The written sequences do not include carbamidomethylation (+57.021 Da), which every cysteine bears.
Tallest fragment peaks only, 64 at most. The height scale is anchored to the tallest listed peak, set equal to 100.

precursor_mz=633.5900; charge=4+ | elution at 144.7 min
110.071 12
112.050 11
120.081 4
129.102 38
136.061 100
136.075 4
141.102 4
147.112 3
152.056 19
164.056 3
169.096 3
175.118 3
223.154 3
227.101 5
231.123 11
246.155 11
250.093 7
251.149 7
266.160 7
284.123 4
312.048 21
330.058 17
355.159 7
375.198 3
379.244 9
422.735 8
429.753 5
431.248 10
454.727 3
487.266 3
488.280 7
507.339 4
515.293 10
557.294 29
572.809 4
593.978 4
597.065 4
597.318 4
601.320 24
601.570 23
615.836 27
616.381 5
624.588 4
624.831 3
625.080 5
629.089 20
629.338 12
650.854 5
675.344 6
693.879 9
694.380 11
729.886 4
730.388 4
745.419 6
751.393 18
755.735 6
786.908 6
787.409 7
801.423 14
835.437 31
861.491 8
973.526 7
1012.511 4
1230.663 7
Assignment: KHLKPEQPADGVSAVDLEKLEAR isolated at M+1 (90%)
Formula: C110H184N32O36
Intensity explained: 58%
Bonds covered: 19 of 22
Protein match: Msx2-interacting protein (SPEN, Q96T58)
Species: Homo sapiens
Measured neutral mass: 2530.331 Da (M+1 peak)
Stretches of unproven order: P5-Q7, S13-A14
Peak labels:
  175.118 y1
  246.155 y2
  375.198 y3
  488.280 y4
  616.381 y5
  745.419 y6
  429.753 y7(2+)
  973.526 y8
  487.266 y8(2+)
  1230.663 y11
  615.836 y11(2+)
  693.879 y13(2+)
  751.393 y14(2+)
  786.908 y15(2+)
  835.437 y16(2+)
  557.294 y16(3+)
  1012.511 y19(2+)
  675.344 y19(3+)
  755.735 y21(3+)
  801.423 y22(3+)
  266.160 b2
  379.244 b3
  507.339 b4
  861.491 b7
  431.248 b7(2+)
  515.293 b9(2+)
  572.809 b10(2+)
  601.320 b11(2+)
  650.854 b12(2+)
  729.886 b14(2+)
  422.735 b7-NH3(2+)
  629.089 precursor-NH3(4+)
  141.102 int(PA-CO)
  169.096 int(PA)
  223.154 int(HL-CO)
  227.101 int(PE)
  251.149 int(HL)
  284.123 int(PAD)
  355.159 int(PEQ)
  110.071 immonium H
  629.338 precursor-NH3(4+) 13C
  694.380 y13(2+) 13C
  730.388 b14(2+) 13C
  787.409 y15(2+) 13C

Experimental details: Taxon: Homo sapiens. Sample details: strain: K562; material: nuclei; treatment: UV crosslinking; dose: 0.4 J/cm2 UVC; extract: serial poly(A) RNA interactome capture; method: nanoLC-MS/MS Q Exactive Plus, data-dependent; fraction: unfractionated. The peptides result from digestion with trypsin. Precursor fragmentation: HCD.